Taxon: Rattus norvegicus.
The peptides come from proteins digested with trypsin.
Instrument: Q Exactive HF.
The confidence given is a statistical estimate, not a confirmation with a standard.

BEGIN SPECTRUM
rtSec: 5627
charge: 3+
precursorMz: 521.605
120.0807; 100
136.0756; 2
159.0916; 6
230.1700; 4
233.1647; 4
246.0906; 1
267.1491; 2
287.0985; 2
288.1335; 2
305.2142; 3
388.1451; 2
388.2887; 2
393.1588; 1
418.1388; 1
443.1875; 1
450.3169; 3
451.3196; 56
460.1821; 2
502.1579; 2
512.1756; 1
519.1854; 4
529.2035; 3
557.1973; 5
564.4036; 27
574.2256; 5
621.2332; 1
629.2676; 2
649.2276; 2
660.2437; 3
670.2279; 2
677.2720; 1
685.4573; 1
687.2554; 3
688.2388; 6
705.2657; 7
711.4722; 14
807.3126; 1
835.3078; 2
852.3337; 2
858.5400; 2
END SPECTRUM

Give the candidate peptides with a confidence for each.
WTGDNMFFIK[TMTpro]
Reliability: firm, 99%

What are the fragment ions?
y1 +K[TMTpro] (451.3196) | y2 +I (564.4036) | y3 +F (711.4722) | y4 +F (858.5400) | b2 +WT (288.1335) | b4 +GD (460.1821) | b5 +N (574.2256) | b6 +M (705.2657) | b7 +F (852.3337) | b5-NH3 (557.1973) | b6-H2O (687.2554) | b6-NH3 (688.2388) | b7-NH3 (835.3078) | a6 (677.2720) | int NM (246.0906) | int GDN (287.0985) | int TGDN (388.1451) | int NMF (393.1588) | int GDNM (418.1388) | immonium F (120.0807) | immonium W (159.0916) | intact tag (305.2142)